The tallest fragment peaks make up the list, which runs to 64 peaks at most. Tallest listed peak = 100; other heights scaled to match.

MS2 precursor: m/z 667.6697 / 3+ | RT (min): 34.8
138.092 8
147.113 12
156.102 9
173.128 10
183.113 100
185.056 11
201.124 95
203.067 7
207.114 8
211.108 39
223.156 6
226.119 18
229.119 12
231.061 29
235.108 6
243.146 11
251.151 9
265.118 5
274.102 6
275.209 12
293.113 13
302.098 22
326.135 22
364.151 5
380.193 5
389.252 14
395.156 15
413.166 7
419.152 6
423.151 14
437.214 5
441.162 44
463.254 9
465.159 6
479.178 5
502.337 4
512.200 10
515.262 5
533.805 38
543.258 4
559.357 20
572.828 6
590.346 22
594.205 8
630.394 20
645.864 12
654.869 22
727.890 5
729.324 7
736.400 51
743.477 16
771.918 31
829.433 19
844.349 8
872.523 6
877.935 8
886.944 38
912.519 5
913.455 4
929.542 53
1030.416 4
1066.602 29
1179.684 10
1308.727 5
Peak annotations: y1 +K (147.113), y2 +K (275.209), y3 +N (389.252), y4 +L (502.337), y5 +G (559.357), y6 +A (630.394), y7 +L (743.477), y8 +E (872.523), y9 +G (929.542), y10 +H (1066.602), y10++ (533.805), y11 +L (1179.684), y11++ (590.346), y12 +E (1308.727), y12++ (654.869), y13++ +Y (736.400), y14++ +A (771.918), y15++ +D (829.433), y16++ +D (886.944), b2 +EV (229.119), y9-NH3 (912.519), y12-H2O++ (645.864), y13-NH3++ (727.890), y16-H2O++ (877.935), b2-H2O (211.108), b3-H2O (326.135), b4-H2O (441.162), b5-H2O (512.200), a2 (201.124), internal-DD-CO (203.067), internal-AY-CO (207.114), internal-LH-CO (223.156), internal-DD (231.061), internal-AY (235.108), internal-NK (243.146), internal-LH (251.151), internal-YE-CO (265.118), internal-YE (293.113), internal-DDA (302.098), internal-AYE (364.151), internal-ELH (380.193), internal-ELHG (437.214), internal-DDAY (465.159), internal-DAYE (479.178), internal-YELH (543.258)
Assignment: EVDDAYELHGELAGLNKK (very strong)
Modifications: none; Elemental formula: C87H137N23O31; Theoretical neutral mass: 1999.9851 Da; Intensity explained: 76%; Bonds covered: 16 of 17; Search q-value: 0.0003; Measured neutral mass: 1999.987 Da; Residues the ladder does not order: E1-V2

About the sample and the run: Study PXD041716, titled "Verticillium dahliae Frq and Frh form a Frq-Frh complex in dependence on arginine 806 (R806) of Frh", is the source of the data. Origin (species): Verticillium dahliae JR2. Sample details: strain: JR2; material: mycelium; medium: simulated xylem medium (liquid); time: 2 days. Digestion was done with trypsin. The peptide ions were fragmented by HCD; the mass spectrometer was Q Exactive HF.